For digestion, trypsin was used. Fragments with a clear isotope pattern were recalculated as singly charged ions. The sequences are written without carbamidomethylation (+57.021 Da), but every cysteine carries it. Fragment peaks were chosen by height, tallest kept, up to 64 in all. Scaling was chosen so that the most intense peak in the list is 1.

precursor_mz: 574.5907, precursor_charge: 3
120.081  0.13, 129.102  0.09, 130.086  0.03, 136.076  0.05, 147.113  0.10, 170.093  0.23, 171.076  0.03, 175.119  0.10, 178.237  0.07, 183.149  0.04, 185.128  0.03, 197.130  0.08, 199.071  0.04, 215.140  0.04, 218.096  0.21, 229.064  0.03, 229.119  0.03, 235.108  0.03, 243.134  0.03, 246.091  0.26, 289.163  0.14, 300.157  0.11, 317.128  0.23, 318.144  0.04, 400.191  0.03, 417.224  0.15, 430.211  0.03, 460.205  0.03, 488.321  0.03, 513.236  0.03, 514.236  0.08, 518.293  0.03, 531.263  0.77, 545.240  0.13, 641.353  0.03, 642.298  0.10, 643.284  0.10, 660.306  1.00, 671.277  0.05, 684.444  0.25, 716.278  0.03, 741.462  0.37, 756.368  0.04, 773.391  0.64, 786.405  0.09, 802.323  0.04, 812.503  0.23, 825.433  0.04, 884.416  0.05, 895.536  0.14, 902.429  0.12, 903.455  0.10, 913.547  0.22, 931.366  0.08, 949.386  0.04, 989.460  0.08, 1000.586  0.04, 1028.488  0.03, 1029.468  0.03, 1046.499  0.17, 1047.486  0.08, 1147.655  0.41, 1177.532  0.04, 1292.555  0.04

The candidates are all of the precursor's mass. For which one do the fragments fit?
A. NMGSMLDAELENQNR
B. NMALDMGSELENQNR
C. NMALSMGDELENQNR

B. The counts of b and y ions that match are 9 for A, 16 for B and 12 for C.

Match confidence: 0.99
Peak labels: 175.119 y1; 185.128 internal-AL; 215.140 internal-EL-CO; 218.096 a2; 229.064 b2-NH3; 229.119 internal-LD; 243.134 internal-EL; 246.091 b2; 289.163 y2; 300.157 internal-ALD; 317.128 b3; 400.191 y3-NH3; 417.224 y3; 430.211 b4; 514.236 y4-NH3; 531.263 y4; 545.240 b5; 642.298 y5-H2O; 643.284 y5-NH3; 660.306 y5; 716.278 b7-NH3; 756.368 y6-NH3; 773.391 y6; 802.323 b8-H2O; 884.416 y7-H2O; 902.429 y7; 931.366 b9-H2O; 949.386 b9; 989.460 y8; 1028.488 y9-H2O; 1029.468 y9-NH3; 1046.499 y9; 1177.532 y10; 1292.555 y11